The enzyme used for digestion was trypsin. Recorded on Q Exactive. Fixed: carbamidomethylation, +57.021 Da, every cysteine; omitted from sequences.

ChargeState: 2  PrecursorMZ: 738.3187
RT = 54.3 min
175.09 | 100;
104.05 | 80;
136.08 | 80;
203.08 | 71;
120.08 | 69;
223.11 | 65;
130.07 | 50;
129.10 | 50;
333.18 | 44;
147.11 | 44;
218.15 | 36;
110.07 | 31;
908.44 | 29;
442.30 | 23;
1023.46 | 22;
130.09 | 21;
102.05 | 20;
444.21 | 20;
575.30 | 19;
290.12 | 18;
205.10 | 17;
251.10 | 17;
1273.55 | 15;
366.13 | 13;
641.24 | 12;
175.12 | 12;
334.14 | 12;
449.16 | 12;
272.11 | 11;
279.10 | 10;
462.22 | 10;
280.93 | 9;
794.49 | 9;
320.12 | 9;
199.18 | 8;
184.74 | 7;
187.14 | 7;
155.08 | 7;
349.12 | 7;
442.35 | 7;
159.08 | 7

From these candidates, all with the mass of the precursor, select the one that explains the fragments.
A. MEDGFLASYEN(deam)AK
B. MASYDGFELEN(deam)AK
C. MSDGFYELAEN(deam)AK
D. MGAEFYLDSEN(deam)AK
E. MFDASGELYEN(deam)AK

B.

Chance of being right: 0.99
Interpreted peaks:
  147.11 y1
  218.15 y2
  333.18 y3
  462.22 y4
  575.30 y5
  908.44 y8
  1023.46 y9
  1273.55 y11
  203.08 b2
  290.12 b3
  129.10 y1-H2O
  130.09 y1-NH3
  444.21 y4-H2O
  272.11 b3-H2O
  175.09 a2
  159.08 internal AS
  205.10 internal GF
  223.11 internal SY-CO
  251.10 internal SY
  279.10 internal YD
  320.12 internal DGF
  334.14 internal GFE
  366.13 internal SYD
  449.16 internal DGFE
  102.05 immonium E
  104.05 immonium M
  120.08 immonium F
  136.08 immonium Y